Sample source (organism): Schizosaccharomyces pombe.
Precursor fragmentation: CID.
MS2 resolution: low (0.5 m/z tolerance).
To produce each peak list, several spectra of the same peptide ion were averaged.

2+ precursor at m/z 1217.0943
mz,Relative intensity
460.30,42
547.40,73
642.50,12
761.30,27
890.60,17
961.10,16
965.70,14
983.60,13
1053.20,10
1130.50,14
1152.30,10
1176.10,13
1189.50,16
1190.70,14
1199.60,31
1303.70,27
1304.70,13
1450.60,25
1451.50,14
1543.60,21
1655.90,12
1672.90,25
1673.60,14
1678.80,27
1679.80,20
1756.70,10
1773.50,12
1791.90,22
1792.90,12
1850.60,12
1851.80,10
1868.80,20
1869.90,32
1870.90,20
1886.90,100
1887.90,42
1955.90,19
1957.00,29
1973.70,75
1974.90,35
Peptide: DTLQAILDIM(+15.99)NNNAETLSPSEK (prob. 0.99)
Modified residues: oxidation on M10
Intensity explained: 83%
Protein: General negative regulator of transcription subunit 1 (not1, P87112)
Stretches of unproven order: D1-I6, D8-I9, N12-A14, T16-L17, P19-K22
Peak labels: 460.30 y4, 547.40 y5, 761.30 y7, 890.60 y8, 1189.50 y11, 1303.70 y12, 1450.60 y13, 1678.80 y15, 1791.90 y16, 642.50 b6, 983.60 b9, 1130.50 b10, 1543.60 b14, 1672.90 b15, 1886.90 b17, 1973.70 b18, 965.70 b9-H2O, 1655.90 b15-NH3, 1756.70 b16-NH3, 1868.80 b17-H2O, 1869.90 b17-NH3, 1955.90 b18-H2O, 1957.00 b18-NH3, 1190.70 y11 isotope, 1304.70 y12 isotope, 1451.50 y13 isotope, 1679.80 y15 isotope, 1792.90 y16 isotope, 1870.90 b17-NH3 isotope, 1887.90 b17 isotope